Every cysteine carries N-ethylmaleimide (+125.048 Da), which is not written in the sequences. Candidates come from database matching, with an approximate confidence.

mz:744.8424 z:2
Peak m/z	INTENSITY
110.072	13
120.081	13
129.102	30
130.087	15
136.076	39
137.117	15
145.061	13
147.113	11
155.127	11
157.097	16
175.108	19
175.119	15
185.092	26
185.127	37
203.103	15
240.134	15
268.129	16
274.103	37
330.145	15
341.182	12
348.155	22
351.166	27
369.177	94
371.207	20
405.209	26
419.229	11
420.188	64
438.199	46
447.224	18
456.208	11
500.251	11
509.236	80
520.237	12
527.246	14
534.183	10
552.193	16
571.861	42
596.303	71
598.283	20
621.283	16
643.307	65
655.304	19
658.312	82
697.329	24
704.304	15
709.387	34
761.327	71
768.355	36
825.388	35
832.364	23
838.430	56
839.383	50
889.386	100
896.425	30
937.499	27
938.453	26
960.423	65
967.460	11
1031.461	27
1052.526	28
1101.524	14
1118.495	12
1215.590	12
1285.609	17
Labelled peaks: y1 = 185.13 | y5 = 596.30 | y6 = 709.39 | y7 = 838.43 | y8 = 937.50 | y9 = 1052.53 | y10 = 1215.59 | b2 = 145.06 | b3 = 274.10 | b5 = 552.19 | b5-H2O = 534.18 | imm Y = 136.08
Proposed sequence: SGEYDVELPNAER[Label:13C(6)15N(4)] (probable)
Chemical formula: C56[13C]6H95N13[15N]4O25; Cleavages seen: 8 of 12; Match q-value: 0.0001; Taxon: Drosophila melanogaster

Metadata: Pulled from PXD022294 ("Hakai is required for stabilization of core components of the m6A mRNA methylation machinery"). The sample was prepared from Drosophila melanogaster. Sample details: strain: S2R+; material: cells; silac mix: Hakai knockdown (heavy) vs lacZ control knockdown (light), forward. The proteins were cleaved with trypsin. Tandem mass spectra were obtained on Q Exactive Plus by means of HCD fragmentation.